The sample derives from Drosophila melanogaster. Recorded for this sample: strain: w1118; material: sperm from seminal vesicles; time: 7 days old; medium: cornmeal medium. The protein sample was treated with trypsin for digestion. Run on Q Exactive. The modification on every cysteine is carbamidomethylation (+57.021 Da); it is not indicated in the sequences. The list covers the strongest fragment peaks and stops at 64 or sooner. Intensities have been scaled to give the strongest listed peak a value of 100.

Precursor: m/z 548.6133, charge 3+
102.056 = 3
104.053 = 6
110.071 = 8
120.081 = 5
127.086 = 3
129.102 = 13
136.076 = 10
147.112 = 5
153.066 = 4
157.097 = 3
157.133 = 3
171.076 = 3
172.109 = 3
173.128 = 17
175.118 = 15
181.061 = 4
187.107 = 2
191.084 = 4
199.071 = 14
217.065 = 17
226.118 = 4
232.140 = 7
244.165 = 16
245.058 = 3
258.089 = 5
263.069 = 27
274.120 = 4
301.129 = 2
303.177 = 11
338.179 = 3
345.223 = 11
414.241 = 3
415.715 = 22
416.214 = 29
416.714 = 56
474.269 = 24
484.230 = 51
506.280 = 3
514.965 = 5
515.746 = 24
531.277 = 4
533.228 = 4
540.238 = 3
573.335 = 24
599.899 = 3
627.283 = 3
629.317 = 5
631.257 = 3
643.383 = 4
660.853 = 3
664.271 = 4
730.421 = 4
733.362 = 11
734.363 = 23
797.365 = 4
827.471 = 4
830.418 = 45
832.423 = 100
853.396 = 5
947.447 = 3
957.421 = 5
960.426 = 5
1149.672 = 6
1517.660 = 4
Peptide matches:
1. DKEEEVSPSLQVQR (high, 90%)
Molecular formula: C68H114N20O27 | Explained intensity: 7% | From protein: Dynein heavy chain, cytoplasmic (Dhc64C, P37276) | Position in protein: 2389-2402 | Taxon: Drosophila melanogaster | Neutral mass: 1642.818 Da | Order taken from the database: D1-E5, V6-S7, L10-V12
Annotation: Imm-E 102.056, y1 175.118, b2-H2O 226.118, y2 303.177, y7(2+) 414.241, b5 631.257, y5 643.383, y6 730.421, y7 827.471